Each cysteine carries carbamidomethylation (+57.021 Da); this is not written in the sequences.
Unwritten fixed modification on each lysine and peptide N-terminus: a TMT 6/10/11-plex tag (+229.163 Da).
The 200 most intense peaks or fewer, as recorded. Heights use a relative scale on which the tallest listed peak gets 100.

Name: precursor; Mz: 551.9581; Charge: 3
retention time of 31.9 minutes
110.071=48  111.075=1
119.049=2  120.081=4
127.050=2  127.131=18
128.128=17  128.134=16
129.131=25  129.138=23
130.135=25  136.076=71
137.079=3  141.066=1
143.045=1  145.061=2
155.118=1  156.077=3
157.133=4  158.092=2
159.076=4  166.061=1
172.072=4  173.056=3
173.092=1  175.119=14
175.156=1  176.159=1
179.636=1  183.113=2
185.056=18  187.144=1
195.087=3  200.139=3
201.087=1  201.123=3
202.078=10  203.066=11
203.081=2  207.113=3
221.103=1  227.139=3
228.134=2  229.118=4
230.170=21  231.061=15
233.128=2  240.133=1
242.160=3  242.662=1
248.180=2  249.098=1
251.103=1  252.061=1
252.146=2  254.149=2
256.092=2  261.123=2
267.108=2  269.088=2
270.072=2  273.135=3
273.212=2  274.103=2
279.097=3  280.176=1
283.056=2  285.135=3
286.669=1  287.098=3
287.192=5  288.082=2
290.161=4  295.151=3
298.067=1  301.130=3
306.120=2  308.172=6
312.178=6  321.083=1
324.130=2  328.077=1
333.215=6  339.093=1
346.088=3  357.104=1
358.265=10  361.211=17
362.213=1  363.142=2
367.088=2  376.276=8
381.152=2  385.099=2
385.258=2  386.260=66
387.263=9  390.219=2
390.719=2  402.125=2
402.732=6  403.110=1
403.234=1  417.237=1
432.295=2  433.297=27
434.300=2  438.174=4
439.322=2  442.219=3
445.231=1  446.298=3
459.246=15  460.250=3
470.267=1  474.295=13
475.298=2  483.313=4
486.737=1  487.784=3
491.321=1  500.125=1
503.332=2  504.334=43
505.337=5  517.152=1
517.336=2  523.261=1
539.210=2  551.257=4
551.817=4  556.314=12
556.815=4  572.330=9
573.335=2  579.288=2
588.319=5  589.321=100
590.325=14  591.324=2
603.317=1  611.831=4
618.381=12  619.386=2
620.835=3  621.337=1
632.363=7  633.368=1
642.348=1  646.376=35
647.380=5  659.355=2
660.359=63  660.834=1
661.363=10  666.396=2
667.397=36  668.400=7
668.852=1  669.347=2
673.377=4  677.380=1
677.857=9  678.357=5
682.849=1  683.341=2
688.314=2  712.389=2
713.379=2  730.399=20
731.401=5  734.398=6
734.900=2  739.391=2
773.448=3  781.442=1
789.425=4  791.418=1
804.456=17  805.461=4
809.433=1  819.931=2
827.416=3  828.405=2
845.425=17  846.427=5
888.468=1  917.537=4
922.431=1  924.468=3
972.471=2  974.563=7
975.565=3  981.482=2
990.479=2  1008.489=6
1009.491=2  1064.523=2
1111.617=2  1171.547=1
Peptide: GVPYYDGTIFHR
Confidence: firm
Lower-ranked matches: none
Monoisotopic mass: 1652.8514 Da
Precursor mass error: +0.7 ppm
Matched intensity: 43%
Assignments: H immonium at 110.071, H immonium M+1 at 111.075, F immonium at 120.081, reporter at 127.131, reporter at 128.128, reporter at 128.134, reporter at 129.131, reporter at 129.138, reporter at 130.135, Y immonium at 136.076, Y immonium M+1 at 137.079, y1-17 at 158.092, y1 at 175.119, intact tag at 230.170, internal DGT-18 at 256.092, internal DGT at 274.103, y4^2+ at 286.669, b1 at 287.192, y2-17 at 295.151, y2 at 312.178, a2 at 358.265, b2 at 386.260, b2 M+1 at 387.263, y3-17 at 442.219, y3 at 459.246, y3 M+1 at 460.250, b3 at 483.313, internal PYYD at 539.210, y4 at 572.330, y4 M+1 at 573.335, a4 at 618.381, a4 M+1 at 619.386, b4 at 646.376, b4 M+1 at 647.380, y5 at 673.377, y6-18 at 712.389, y6-17 at 713.379, y6 at 730.399, y6 M+1 at 731.401, a5 at 781.442, b5 at 809.433, y7-18 at 827.416, y7-17 at 828.405, y7 at 845.425, y7 M+1 at 846.427, b6 at 924.468, b7 at 981.482, y8-18 at 990.479, y8 at 1008.489, y8 M+1 at 1009.491, b8-18 at 1064.523, y9 at 1171.547

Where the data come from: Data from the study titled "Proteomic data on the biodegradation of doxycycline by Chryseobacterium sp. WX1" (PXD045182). Organism of origin: Chryseobacterium sp. P567. Sample conditions: strain: WX1; material: cells; time: 24 h; medium: doxycycline degradation medium. Protease for the digest: trypsin. The mass spectrometer used was Orbitrap Exploris 480, with HCD as the fragmentation method.